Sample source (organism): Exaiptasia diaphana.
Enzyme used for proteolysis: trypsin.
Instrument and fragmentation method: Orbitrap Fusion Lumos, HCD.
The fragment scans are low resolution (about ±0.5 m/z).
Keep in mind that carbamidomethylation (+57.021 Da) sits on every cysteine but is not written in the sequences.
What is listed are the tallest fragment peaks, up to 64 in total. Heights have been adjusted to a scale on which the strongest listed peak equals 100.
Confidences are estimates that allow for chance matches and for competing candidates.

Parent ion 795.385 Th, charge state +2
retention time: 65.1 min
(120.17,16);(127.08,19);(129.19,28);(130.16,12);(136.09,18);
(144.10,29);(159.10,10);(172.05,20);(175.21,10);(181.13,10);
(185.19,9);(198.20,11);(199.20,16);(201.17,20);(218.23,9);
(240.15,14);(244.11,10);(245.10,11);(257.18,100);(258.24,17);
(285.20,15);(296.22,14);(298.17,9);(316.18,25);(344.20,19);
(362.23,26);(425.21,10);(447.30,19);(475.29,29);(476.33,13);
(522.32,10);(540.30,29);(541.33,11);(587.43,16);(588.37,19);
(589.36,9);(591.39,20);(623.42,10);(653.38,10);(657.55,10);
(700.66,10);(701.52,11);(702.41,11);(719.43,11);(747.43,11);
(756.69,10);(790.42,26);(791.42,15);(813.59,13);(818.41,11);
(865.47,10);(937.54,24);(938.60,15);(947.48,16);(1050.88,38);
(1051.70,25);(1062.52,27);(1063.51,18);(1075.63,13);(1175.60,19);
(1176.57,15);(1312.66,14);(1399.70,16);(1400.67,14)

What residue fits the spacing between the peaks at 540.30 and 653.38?
The distance between the peaks is 113.08, which fits the residue mass of leucine or isoleucine (L/I), 113.08.

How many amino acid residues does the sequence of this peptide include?
It contains 15 residues.

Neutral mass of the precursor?
Multiplying (m/z − 1.00728) by 2 gives a neutral mass of 1588.755 Da.

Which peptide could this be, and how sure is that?
[Gln->pyro-Glu]-QIAEDLFAQGGCVAK
Confidence in the match: secure, 99%
Lower-ranked matches: none close

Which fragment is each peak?
| m/z | ion |
|---|---|
| 540.30 | b5 |
| 129.19 | y1-18 |
| 790.42 | y8 |
| 937.54 | y9 |
| 201.17 | y2-17 |
| 591.39 | y6 |
| 120.17 | imm(F) |
| 791.42 | y8 M+1 |
| 938.60 | y9 M+1 |
| 296.22 | b3 |
| 702.41 | y7-17 |
| 541.33 | b5 M+1 |
| 719.43 | y7 |
| 653.38 | b6 |
| 425.21 | b4 |
| 522.32 | b5-18 |
| 218.23 | y2 |